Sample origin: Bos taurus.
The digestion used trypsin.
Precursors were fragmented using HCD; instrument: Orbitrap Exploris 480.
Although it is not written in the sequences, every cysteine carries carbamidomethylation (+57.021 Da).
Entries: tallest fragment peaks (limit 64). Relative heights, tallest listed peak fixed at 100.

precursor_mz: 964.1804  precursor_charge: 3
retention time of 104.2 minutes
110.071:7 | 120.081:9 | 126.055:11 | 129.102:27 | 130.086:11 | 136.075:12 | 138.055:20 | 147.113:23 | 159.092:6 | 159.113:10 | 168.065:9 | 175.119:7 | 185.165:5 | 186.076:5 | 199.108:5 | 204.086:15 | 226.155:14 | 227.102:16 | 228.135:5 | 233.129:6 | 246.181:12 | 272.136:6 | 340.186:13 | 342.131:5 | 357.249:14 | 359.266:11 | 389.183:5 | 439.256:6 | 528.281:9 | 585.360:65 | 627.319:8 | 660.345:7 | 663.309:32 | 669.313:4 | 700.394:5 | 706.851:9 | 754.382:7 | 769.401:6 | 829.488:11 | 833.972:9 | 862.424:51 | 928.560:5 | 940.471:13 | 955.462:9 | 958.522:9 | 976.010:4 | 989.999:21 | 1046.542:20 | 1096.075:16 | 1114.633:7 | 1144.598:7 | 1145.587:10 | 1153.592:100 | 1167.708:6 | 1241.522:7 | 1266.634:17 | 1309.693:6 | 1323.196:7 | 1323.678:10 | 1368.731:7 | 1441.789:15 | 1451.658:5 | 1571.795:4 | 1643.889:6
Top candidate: RDYIDHVERVEPVDGVVLVDPELVK (prob. 99%)
PTMs: none | Monoisotopic mass: 2889.5236 Da | Error: -1.5 ppm | Share of listed intensity explained: 65% | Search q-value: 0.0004 | Organism: Bos taurus | Observed mass: 2889.519 Da | Order taken from the database: R1-D2, Y3-D5, H6-E11, P12-D14, G15-V16, P21-E22
Explained peaks:
  110.071 imm. H
  129.102 y(1)-H2O
  130.086 y(1)-NH3
  136.075 imm. Y
  147.113 y(1)
  199.108 internal EP-CO
  227.102 internal EP
  246.181 y(2)
  272.136 b(2)
  340.186 internal PEL
  342.131 internal DPE
  359.266 y(3)
  439.256 internal PELV
  585.360 y(5)
  663.309 b(5)
  700.394 y(6)
  706.851 b(11)²⁺
  862.424 b(14)²⁺
  940.471 b(16)²⁺
  958.522 precursor-NH3³⁺
  989.999 b(17)²⁺
  1046.542 b(18)²⁺
  1096.075 b(19)²⁺
  1114.633 y(20)²⁺
  1144.598 b(20)-H2O²⁺
  1153.592 b(20)²⁺
  1167.708 y(11)
  1266.634 b(22)²⁺
  1323.196 b(23)²⁺